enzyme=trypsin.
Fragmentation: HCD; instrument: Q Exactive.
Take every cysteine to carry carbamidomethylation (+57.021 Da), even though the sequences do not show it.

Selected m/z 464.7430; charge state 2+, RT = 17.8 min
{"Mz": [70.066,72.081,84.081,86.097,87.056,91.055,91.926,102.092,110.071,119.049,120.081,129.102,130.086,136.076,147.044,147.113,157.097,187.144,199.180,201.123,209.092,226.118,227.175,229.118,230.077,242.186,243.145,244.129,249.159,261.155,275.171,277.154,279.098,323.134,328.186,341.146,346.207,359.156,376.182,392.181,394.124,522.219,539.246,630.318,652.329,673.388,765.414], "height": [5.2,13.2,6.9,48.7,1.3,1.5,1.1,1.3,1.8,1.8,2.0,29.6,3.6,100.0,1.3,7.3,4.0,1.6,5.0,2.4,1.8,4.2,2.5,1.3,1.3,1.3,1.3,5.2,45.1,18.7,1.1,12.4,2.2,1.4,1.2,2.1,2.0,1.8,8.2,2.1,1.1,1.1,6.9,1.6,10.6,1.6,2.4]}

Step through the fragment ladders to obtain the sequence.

The neutral mass of the precursor (m/z 464.7430, 2+) is 927.471 Da.

y series | from C-terminus | start H2O + H+ (19.018):
y1 147.113: +128.095 = K
y2 261.155: +114.042 = N
y3 376.182: +115.027 = D
y4 539.246: +163.064 = Y
y5 652.329: +113.083 = L/I
y6 765.414: +113.085 = L/I
Remaining mass between the last y ion and MH+: 163.06 = Y

YLLYDNK, calculated mass 927.470 Da, is the peptide that was matched. These steps cannot tell L from I.

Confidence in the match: 99%
Ion assignments: immonium K-NH3 84.081, immonium L/I 86.097, immonium N 87.056, y1-H2O 129.102, y1-NH3 130.086, immonium Y 136.076, y1 147.113, internal LL-CO 199.180, internal LL 227.175, internal DN 230.077, y2-H2O 243.145, y2-NH3 244.129, a2 249.159, y2 261.155, b2 277.154, internal YD 279.098, y3-NH3 359.156, y3 376.182, internal LYD 392.181, y4-NH3 522.219, y4 539.246, y5 652.329, y6 765.414